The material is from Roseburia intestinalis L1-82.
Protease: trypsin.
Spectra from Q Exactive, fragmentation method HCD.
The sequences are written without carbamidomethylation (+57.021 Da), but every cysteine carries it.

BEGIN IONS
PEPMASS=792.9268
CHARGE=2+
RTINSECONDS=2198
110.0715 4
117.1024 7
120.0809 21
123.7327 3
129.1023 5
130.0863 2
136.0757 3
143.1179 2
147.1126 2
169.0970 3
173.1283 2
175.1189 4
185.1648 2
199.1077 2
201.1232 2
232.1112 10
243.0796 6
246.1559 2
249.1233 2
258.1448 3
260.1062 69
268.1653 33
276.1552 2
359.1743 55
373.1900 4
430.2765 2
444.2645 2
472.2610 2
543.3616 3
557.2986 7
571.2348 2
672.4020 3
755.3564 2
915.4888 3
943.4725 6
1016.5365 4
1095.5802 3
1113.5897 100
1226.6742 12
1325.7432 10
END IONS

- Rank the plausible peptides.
  1. VCVIPTNEELAIAR | 99%

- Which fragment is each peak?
  175.12 → y1
199.11 → internal PT
232.11 → a2
246.16 → y2
260.11 → b2
359.17 → b3
373.19 → internal CVI
430.28 → y4
444.26 → a4
472.26 → b4
543.36 → y5
557.30 → y10++
571.23 → internal PTNEE
672.40 → y6
915.49 → y8
1016.54 → y9
1095.58 → y10-H2O
1113.59 → y10
1226.67 → y11
1325.74 → y12

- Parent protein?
  Acetate kinase (ackA, C7GEX0), residues 376 to 389.

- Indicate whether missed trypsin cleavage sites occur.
  No.

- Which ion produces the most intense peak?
  The identity of the m/z 1113.5897 peak is y10: the last 10 residues (PTNEELAIAR), charge 1+.